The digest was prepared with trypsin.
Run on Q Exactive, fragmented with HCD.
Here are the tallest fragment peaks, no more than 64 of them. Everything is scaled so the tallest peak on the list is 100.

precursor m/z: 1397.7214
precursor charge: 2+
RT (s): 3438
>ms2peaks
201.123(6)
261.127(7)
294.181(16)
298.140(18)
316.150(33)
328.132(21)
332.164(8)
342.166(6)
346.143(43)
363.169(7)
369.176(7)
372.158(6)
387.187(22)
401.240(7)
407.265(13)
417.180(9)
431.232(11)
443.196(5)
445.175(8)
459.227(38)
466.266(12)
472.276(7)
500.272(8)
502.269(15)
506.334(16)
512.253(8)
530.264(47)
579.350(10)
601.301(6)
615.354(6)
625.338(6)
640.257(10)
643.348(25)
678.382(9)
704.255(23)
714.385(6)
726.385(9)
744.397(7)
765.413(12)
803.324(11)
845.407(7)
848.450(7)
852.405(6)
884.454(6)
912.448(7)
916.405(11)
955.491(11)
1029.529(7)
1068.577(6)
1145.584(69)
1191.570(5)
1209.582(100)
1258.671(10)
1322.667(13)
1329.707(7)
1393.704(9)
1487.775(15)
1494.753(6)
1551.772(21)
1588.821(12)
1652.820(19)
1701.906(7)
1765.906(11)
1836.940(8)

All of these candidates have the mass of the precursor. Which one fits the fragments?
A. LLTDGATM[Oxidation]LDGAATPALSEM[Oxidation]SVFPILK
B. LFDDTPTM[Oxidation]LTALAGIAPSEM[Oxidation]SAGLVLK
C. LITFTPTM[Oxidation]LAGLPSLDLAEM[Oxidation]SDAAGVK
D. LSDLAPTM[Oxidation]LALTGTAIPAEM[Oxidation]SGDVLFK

LSDLAPTM[Oxidation]LALTGTAIPAEM[Oxidation]SGDVLFK, candidate D.

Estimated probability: 95%
Annotated peaks: y2 (294.181) | y3 (407.265) | y4 (506.334) | y6 (678.382) | y7 (765.413) | y8 (912.448) | y11 (1209.582) | y12 (1322.667) | y13 (1393.704) | y14 (1494.753) | y15 (1551.772) | y16 (1652.820) | y17 (1765.906) | y18 (1836.940) | b2 (201.123) | b3 (316.150) | b5 (500.272) | b8 (845.407) | b10 (1029.529) | y8-CH4SO (848.450) | y11-CH4SO (1145.584) | y11-H2O (1191.570) | y12-CH4SO (1258.671) | y13-CH4SO (1329.707) | y15-CH4SO (1487.775) | y16-CH4SO (1588.821) | y17-CH4SO (1701.906) | b3-H2O (298.140) | a5 (472.276) | internal PTM[Oxidation]-H2O (328.132) | internal M[Oxidation]LA (332.164) | internal PTM[Oxidation] (346.143) | internal SDLA (387.187) | internal APTM[Oxidation] (417.180) | internal PAEM[Oxidation] (445.175) | internal PTM[Oxidation]L (459.227) | internal PTM[Oxidation]LA (530.264) | internal PTM[Oxidation]LAL (643.348)